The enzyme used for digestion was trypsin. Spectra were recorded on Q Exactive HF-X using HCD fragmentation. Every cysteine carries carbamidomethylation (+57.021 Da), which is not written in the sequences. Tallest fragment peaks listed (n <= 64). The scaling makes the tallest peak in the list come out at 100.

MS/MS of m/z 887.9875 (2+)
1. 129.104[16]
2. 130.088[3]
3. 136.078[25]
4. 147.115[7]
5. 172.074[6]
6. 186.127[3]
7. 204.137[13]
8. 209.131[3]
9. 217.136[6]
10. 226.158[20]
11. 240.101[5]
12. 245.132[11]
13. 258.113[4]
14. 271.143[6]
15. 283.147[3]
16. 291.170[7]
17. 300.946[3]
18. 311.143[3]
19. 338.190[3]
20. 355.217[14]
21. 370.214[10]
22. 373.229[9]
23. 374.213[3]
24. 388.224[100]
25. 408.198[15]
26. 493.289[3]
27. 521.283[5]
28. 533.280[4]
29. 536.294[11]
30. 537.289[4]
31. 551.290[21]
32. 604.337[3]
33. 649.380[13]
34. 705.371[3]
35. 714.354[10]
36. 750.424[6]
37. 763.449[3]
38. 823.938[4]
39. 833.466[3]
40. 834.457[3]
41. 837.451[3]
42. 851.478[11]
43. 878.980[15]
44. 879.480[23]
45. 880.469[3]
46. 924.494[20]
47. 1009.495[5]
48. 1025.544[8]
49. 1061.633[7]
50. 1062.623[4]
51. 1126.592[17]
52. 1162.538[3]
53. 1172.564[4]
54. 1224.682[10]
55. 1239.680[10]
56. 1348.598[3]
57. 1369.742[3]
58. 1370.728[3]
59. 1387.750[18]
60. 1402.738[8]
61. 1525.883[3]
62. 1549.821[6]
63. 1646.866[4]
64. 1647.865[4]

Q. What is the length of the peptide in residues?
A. 15 amino acid residues.

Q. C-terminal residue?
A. Lysine, symbol K.

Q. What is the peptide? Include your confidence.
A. KPFYITTPIYYPSGK
P(correct): 0.99

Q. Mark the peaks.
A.
m/z 388.224: y4
m/z 136.078: Y immonium
m/z 879.480: precursor-NH3++
m/z 551.290: y5
m/z 924.494: y8
m/z 226.158: b2
m/z 1387.750: b11
m/z 1126.592: y10
m/z 129.104: y1-H2O
m/z 408.198: int(PFY)
m/z 878.980: precursor-H2O++
m/z 355.217: b3-H2O
m/z 204.137: y2
m/z 649.380: b5
m/z 536.294: b4
m/z 851.478: b7
m/z 245.132: int(PF)
m/z 1224.682: b10
m/z 714.354: y6
m/z 370.214: y4-H2O
m/z 1239.680: y11
m/z 373.229: b3
m/z 1025.544: y9
m/z 1402.738: y12
m/z 291.170: y3
m/z 147.115: y1
m/z 217.136: int(PF-CO)
m/z 1549.821: y13
m/z 750.424: b6
m/z 521.283: int(PFYI)
m/z 1647.865: y14 isotope
m/z 533.280: y5-H2O
m/z 823.938: y14++
m/z 1646.866: y14
m/z 130.088: y1-NH3
m/z 311.143: int(FY)
m/z 209.131: b2-NH3
m/z 834.457: b7-NH3
m/z 186.127: y2-H2O
m/z 1370.728: b11-NH3
m/z 1369.742: b11-H2O
m/z 833.466: b7-H2O
m/z 283.147: int(FY-CO)
m/z 374.213: int(PIY)
m/z 604.337: b10-NH3++

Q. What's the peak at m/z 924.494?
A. Assignment for m/z 924.494: y8, i.e. the last 8 residues (PIYYPSGK), charge 1+.

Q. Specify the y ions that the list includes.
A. y1, y2, y3, y4, y5, y6, y8, y9, y10, y11, y12, y13 and y14.